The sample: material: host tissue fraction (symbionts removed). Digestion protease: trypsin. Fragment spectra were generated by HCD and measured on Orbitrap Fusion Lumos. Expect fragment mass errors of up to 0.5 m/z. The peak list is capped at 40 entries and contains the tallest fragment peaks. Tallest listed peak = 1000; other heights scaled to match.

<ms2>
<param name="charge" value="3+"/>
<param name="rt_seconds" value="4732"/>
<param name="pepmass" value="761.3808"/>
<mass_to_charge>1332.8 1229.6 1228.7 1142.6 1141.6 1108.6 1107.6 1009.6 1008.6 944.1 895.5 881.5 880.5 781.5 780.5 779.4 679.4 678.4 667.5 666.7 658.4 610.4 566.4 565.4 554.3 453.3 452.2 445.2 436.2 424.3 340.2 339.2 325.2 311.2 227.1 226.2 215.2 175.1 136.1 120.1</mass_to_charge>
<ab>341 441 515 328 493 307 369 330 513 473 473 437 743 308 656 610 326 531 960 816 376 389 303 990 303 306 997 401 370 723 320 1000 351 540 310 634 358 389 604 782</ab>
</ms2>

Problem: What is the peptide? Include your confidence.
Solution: [Gln->pyro-Glu]-QNLILTSATESGGFTTIEFNR
Chance of being right: 99%
Competing matches: n/a

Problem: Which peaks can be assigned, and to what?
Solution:
- 339.2: b3
- 452.2: b4
- 565.4: b5 or y4
- 120.1: immonium F
- 880.5: y7
- 226.2: b2
- 779.4: y6
- 311.2: a3
- 678.4: y5
- 1228.7: y11
- 1141.6: y10 or b11
- 1229.6: y11 isotope
- 881.5: y7 isotope
- 175.1: y1
- 436.2: y3
- 453.3: b4 isotope

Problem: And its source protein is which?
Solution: DOMON domain-containing protein (A0A913XCP0), residues 110 to 130.

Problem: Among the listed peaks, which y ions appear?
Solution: y1, y3, y5, y6, y7 and y11.

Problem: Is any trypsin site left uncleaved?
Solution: It has none.

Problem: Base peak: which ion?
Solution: m/z 339.2 is assigned as b3, that is, the first 3 residues (QNL), charge 1+.